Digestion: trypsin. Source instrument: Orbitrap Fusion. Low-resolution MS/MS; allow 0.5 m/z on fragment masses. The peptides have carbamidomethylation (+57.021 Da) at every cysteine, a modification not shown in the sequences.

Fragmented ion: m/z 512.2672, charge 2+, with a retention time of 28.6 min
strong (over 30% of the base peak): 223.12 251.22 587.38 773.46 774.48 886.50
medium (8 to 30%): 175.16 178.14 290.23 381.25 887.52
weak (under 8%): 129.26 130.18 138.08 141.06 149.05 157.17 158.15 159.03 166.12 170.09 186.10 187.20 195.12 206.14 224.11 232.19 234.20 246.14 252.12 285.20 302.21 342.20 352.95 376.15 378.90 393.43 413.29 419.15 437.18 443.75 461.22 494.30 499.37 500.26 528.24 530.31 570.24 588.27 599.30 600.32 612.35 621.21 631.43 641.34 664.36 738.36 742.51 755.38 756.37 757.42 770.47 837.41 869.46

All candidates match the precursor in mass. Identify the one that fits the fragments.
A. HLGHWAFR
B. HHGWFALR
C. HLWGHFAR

Chosen: C (HLWGHFAR). Matched ions (b and y): 9 for A, 3 for B and 12 for C.

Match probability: 0.99
Fragment annotation:
157.17 y1-H2O+
175.16 y1+
223.12 a2+
246.14 y2+
251.22 b2+
443.75 y7++
494.30 b4+
530.31 y4+
587.38 y5+
588.27 y5+ iso1
631.43 b5+
756.37 y6-NH3+
757.42 y6-NH3+ iso1
773.46 y6+
774.48 y6+ iso1
869.46 y7-NH3+
886.50 y7+
887.52 y7+ iso1